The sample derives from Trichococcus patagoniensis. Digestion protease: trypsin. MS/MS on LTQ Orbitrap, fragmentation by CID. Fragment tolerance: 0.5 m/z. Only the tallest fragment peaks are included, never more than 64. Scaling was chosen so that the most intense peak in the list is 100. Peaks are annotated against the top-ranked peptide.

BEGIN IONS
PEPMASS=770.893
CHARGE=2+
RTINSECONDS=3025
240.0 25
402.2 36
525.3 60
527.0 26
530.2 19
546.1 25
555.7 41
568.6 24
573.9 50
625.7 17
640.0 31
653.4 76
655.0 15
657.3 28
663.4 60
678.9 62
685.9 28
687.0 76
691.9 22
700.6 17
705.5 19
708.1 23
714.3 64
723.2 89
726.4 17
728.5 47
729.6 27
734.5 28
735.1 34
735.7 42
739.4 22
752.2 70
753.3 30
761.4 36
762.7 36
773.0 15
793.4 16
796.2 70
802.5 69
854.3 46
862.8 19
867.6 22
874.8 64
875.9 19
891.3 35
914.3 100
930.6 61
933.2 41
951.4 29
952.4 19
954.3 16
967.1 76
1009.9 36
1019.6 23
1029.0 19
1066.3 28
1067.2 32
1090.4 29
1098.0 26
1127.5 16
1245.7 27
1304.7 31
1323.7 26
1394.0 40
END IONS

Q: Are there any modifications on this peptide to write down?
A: No reportable modification.

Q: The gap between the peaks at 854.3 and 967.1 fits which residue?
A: Gap of 112.8 observed, consistent with residue mass 113.1 for leucine or isoleucine (L/I).

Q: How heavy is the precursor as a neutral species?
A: 1539.771 Da, found by subtracting 1.00728 from the m/z and multiplying the difference by 2.

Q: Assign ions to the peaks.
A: 854.3 y_7, 967.1 y_8, 573.9 b_5, 687.0 b_6, 933.2 b_8, 546.1 a_5, 761.4 parent-H2O++

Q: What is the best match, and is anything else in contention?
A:
- FALELIDMNEFAK [98%]

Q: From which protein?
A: Aspartate--tRNA ligase (aspS, A0A2T5IKC0), residues 294 to 306.

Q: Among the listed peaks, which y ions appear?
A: y7 and y8.